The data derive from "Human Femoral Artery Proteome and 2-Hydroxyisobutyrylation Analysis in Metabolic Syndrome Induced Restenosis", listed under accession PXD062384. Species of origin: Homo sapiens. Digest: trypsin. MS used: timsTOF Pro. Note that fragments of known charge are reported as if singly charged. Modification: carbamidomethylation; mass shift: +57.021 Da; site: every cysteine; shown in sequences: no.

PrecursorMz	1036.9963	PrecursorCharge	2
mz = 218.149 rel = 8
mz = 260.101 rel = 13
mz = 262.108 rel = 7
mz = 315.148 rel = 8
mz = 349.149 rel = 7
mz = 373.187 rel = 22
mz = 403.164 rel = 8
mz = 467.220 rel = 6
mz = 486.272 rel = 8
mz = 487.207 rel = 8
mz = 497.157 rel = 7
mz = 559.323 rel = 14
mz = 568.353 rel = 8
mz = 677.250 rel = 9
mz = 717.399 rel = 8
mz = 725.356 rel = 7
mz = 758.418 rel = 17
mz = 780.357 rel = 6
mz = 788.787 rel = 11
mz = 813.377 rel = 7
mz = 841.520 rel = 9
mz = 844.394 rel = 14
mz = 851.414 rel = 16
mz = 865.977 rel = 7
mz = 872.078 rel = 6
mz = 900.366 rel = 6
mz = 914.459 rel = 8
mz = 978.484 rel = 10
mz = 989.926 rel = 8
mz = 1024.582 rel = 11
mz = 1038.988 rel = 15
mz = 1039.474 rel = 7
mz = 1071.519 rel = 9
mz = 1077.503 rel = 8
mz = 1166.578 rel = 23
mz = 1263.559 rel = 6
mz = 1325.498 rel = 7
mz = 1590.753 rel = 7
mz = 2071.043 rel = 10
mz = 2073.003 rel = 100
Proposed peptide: VCLLGCGFSTGYGAAINNAK (0.90)
Chemical formula: C89H141N25O28S2; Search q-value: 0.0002; Protein match: All-trans-retinol dehydrogenase [NAD(+)] ADH4 (ADH4, P08319); Residues: 175-194; Organism: Homo sapiens; Neutral mass: 2071.978 Da; Order taken from the database: V1-L3, G5-F8, S9-T10, G11-Y12, G13-A15, I16-N18, A19-K20
Peak labels: [(218.15, "y2"), (349.15, "internal GYGA"), (373.19, "b3"), (486.27, "b4"), (559.32, "y5"), (758.42, "y8"), (978.48, "y10"), (1077.50, "b10-H2O"), (1166.58, "y12")]